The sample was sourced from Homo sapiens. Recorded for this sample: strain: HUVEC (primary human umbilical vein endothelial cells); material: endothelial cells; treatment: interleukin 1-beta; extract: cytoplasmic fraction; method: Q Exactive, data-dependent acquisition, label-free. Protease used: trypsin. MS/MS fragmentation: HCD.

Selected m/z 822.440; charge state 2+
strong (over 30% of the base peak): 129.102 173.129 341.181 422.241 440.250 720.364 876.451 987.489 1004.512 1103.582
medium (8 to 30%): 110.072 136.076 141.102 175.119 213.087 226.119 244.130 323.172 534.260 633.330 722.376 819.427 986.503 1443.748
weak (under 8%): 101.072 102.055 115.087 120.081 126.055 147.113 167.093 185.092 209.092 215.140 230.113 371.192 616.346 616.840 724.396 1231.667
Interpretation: TVPDKVQGVSVSNSAR, 0.99
Monoisotopic mass: 1642.8638 Da
Intensity explained: 70%
Bonds covered: 10 of 15
Organism: Homo sapiens
Fragment annotation: 101.072 = imm Q, 173.129 = a2, 175.119 = y1, 185.092 = internal-PD-28, 213.087 = internal-PD, 244.130 = internal-DK, 341.181 = internal-PDK, 440.250 = internal-VPDK, 534.260 = y5, 616.346 = y12^2, 633.330 = y6, 720.364 = y7, 722.376 = y14^2, 819.427 = y8, 876.451 = y9, 986.503 = y10-18, 987.489 = y10-17, 1004.512 = y10, 1103.582 = y11, 1231.667 = y12, 1443.748 = y14